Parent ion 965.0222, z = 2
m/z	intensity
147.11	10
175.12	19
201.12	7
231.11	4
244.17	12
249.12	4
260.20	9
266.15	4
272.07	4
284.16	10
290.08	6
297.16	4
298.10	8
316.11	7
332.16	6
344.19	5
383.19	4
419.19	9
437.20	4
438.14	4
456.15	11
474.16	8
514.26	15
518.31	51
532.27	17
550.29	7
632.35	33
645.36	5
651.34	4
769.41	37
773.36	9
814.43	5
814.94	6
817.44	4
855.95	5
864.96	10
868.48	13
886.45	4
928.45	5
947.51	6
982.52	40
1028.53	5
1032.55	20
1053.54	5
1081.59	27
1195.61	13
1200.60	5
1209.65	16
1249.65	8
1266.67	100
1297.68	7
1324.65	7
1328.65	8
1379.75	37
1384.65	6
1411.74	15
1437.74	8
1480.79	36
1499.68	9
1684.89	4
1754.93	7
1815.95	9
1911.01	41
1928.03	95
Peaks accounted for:
175.12 y_1
201.12 b_2
231.11 int. TF-H2O
249.12 int. TF
284.16 b_3-H2O
344.19 int. PFV
437.20 int. STFT
518.31 y_4
532.27 b_5-H2O
550.29 b_5
632.35 y_5
645.36 b_6-H2O
769.41 y_6
814.43 y_14++
814.94 y_14++ M+1
855.95 y_15-H2O++
864.96 y_15++
868.48 y_7
947.51 b_9
982.52 y_8
1081.59 y_9
1209.65 y_10
1249.65 y_11-NH3
1266.67 y_11
1297.68 b_12
1379.75 y_12
1411.74 b_13
1480.79 y_13
1754.93 b_16
1815.95 y_16
Sequences that fit:
1. ISTFTLGQVNVHNPFVR - confident, 99%
Mass error: +1.6 ppm
Share of listed intensity explained: 60%
Cleavages seen: 14 of 16
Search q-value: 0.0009
Species: Nematostella vectensis
Precursor neutral mass: 1928.030 Da
Order not shown by the fragments: P14-V16

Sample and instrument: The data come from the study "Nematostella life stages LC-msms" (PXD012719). Derived from Nematostella vectensis. The proteins were cleaved with trypsin. Data acquired on Q Exactive. Multiply charged fragments may be listed at their singly charged m/z, since the data were charge-deconvoluted.